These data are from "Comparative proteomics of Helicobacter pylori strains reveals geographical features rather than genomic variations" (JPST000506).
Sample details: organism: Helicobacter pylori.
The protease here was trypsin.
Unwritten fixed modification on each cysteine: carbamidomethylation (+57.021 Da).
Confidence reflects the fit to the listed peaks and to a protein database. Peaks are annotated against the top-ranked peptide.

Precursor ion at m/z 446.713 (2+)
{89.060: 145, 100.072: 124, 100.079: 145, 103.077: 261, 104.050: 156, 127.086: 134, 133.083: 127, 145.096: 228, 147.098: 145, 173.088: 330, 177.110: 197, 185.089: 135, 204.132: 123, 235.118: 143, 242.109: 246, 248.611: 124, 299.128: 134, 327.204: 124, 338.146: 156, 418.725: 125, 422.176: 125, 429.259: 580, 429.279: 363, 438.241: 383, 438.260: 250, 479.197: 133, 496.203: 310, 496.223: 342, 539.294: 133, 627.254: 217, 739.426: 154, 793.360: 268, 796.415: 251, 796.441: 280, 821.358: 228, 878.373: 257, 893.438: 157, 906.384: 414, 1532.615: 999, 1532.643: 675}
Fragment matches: 422.176 [y3], 479.197 [y4], 793.360 [y8], 327.204 [b4]
Proposed peptide: VGAVSGCDK
Probability correct: 0.90
Monoisotopic mass: 891.4120 Da
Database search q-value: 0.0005
Measured neutral mass: 891.411 Da
Stretches of unproven order: G2-V4, C7-K9